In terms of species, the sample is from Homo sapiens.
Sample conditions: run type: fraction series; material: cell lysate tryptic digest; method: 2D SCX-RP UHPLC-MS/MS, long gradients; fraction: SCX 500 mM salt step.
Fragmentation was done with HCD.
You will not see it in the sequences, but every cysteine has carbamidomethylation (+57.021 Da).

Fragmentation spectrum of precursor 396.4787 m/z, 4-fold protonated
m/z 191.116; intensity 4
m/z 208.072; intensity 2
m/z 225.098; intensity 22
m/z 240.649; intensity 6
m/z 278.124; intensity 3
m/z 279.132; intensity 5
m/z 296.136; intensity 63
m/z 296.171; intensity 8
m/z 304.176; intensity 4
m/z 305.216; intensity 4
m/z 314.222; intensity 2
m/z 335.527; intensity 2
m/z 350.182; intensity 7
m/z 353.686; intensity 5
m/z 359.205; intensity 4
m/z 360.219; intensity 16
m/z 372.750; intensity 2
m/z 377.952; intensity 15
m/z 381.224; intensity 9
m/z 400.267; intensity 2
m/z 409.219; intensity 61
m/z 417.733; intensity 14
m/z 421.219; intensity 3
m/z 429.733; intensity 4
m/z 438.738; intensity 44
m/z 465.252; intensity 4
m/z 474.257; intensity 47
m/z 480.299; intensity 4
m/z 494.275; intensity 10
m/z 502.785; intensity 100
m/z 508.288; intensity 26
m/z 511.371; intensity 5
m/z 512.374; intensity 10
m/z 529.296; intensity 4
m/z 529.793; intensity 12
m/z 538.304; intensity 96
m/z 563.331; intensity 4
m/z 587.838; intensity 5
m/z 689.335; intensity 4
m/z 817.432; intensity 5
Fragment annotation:
y3 +PRK	400.267
y4 +Y	563.331
y5²⁺ +R	360.219
y6²⁺ +D	417.733
y8²⁺ +GI	502.785
y8³⁺	335.527
y9²⁺ +A	538.304
y9³⁺	359.205
y10²⁺ +V	587.838
b2 +SH	225.098
b3 +A	296.136
b4 +L	409.219
b5 +V	508.288
y6-NH3	817.432
y8-NH3²⁺	494.275
y9-H2O²⁺	529.296
y9-NH3²⁺	529.793
b3-H2O	278.124
a4	381.224
Candidate peptides:
- SHALVAGIDRYPRK, 99%
Molecular formula: C70H115N23O19; Calculated monoisotopic mass: 1581.8740 Da; Precursor error: +7.4 ppm; Cleavages seen: 9 of 13; Protein: Large ribosomal subunit protein eL27 (RPL27, P61353); Residues: 39-52; Taxon: Homo sapiens; Measured neutral mass: 1581.886 Da; Order not fixed by the main ion series: S1-H2, G7-I8, P12-K14